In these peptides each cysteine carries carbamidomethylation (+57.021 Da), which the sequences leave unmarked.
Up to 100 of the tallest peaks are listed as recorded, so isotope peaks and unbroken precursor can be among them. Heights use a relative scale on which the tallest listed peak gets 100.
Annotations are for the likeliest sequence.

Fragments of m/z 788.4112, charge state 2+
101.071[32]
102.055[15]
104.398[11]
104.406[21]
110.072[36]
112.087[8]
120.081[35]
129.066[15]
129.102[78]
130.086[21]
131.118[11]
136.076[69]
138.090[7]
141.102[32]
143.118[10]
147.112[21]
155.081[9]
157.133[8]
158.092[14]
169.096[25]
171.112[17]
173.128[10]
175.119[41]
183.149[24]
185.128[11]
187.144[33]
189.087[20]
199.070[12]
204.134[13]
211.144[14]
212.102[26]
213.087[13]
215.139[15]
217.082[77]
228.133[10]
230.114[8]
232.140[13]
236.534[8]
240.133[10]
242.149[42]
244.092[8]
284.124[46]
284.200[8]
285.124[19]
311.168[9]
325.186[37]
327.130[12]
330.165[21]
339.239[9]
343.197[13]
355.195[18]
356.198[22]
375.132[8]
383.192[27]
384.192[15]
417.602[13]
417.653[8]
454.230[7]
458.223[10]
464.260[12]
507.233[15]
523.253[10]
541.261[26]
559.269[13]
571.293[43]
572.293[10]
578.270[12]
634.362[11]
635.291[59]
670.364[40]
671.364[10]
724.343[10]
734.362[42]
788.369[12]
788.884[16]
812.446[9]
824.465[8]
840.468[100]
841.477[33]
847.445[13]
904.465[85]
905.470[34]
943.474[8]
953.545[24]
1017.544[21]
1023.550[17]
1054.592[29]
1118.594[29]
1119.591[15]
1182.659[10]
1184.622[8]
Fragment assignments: 101.071 imm(Q) | 102.055 imm(E) | 112.087 imm(R-NH3) | 158.092 y1-NH3 | 175.119 y1 | 189.087 a2 | 199.070 b2-H2O | 217.082 b2 | 228.133 VGA internal | 232.140 y2 | 325.186 IQT-H2O internal | 330.165 b3 | 343.197 IQT internal | 458.223 b4 | 507.233 y5 | 541.261 b5-H2O | 559.269 b5 | 571.293 y7-CH4SO | 572.293 y7-CH4SO M+1 | 578.270 y6 | 635.291 y7 | 670.364 y8-CH4SO | 671.364 y8-CH4SO M+1 | 734.362 y8 | 840.468 y10-CH4SO | 841.477 y10-CH4SO M+1 | 847.445 y9 | 904.465 y10 | 905.470 y10 M+1 | 953.545 y11-CH4SO | 1017.544 y11 | 1054.592 y12-CH4SO | 1118.594 y12 | 1119.591 y12 M+1 | 1182.659 y13-CH4SO
What it could be:
- SEIQTIGIVGAGAM(+15.99)GR | 99%
PTMs: oxidation on M14 | Precursor mass error: -0.5 ppm | Explained intensity: 50% | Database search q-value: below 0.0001 | Source protein: 3-hydroxyacyl-CoA dehydrogenase, NAD binding domain protein (L490_4408, A0ABR4RMZ7) | Residues whose order the peaks leave open: S1-E2, G12-M14

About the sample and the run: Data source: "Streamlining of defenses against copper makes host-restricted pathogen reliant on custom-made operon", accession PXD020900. Source species: Bordetella bronchiseptica. The sample: material: cells; medium: Stainer-Scholte medium. The digestion used trypsin. The mass spectrometer was Q Exactive.